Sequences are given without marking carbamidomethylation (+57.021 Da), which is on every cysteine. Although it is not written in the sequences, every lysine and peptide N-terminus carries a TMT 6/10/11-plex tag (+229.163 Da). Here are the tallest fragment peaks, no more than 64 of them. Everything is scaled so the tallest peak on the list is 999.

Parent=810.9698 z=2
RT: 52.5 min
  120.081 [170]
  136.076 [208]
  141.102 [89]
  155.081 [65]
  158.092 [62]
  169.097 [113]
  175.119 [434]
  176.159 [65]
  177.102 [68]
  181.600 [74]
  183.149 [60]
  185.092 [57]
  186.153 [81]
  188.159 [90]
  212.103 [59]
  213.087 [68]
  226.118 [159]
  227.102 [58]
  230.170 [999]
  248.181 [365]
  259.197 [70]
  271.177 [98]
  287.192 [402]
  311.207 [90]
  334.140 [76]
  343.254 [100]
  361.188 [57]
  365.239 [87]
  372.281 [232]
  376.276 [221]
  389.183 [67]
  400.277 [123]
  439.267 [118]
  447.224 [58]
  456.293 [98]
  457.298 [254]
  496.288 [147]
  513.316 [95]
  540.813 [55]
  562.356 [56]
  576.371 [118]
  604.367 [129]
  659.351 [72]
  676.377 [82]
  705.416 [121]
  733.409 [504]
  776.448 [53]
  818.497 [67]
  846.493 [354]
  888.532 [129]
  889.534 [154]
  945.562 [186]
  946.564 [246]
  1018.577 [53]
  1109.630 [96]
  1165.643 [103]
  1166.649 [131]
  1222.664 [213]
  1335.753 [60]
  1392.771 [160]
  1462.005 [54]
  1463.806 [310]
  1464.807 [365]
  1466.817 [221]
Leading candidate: GLGFELVYGPAIR
How sure: almost certain
Elemental formula: C74[13C]4H122N17[15N]O19 | Cleavages seen: 10 of 12 | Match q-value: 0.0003
Peaks accounted for:
  120.081 [170] imm F
  136.076 [208] imm Y
  141.102 [89] int PA-CO
  155.081 [65] int GP
  158.092 [62] y1-NH3
  169.097 [113] int PA
  175.119 [434] y1
  176.159 [65] unassigned
  177.102 [68] unassigned
  181.600 [74] unassigned
  183.149 [60] unassigned
  185.092 [57] unassigned
  186.153 [81] unassigned
  188.159 [90] unassigned
  212.103 [59] unassigned
  213.087 [68] unassigned
  226.118 [159] int GPA
  227.102 [58] unassigned
  230.170 [999] cleaved tag
  248.181 [365] unassigned
  259.197 [70] a1
  271.177 [98] y2-NH3
  287.192 [402] b1
  311.207 [90] unassigned
  334.140 [76] int GFE
  343.254 [100] unassigned
  361.188 [57] unassigned
  365.239 [87] unassigned
  372.281 [232] a2
  376.276 [221] unassigned
  389.183 [67] int YGPA
  400.277 [123] b2
  439.267 [118] y4-NH3
  447.224 [58] int LGFE
  456.293 [98] y4
  457.298 [254] b3
  496.288 [147] y5-NH3
  513.316 [95] y5
  540.813 [55] unassigned
  562.356 [56] unassigned
  576.371 [118] a4
  604.367 [129] b4
  659.351 [72] y6-NH3
  676.377 [82] y6
  705.416 [121] a5
  733.409 [504] b5
  776.448 [53] unassigned
  818.497 [67] a6
  846.493 [354] b6
  888.532 [129] y8
  889.534 [154] unassigned
  945.562 [186] b7
  946.564 [246] unassigned
  1018.577 [53] unassigned
  1109.630 [96] unassigned
  1165.643 [103] b9
  1166.649 [131] b9 iso1
  1222.664 [213] unassigned
  1335.753 [60] unassigned
  1392.771 [160] unassigned
  1462.005 [54] unassigned
  1463.806 [310] unassigned
  1464.807 [365] unassigned
  1466.817 [221] unassigned

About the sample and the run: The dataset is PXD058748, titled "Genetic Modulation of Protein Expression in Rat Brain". Biological source: Rattus norvegicus. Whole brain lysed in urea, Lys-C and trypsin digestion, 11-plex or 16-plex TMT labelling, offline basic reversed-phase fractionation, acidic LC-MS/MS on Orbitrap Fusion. Conditions of this sample: material: whole brain. The protein sample was treated with trypsin for digestion. Data were collected with HCD fragmentation on Orbitrap Fusion.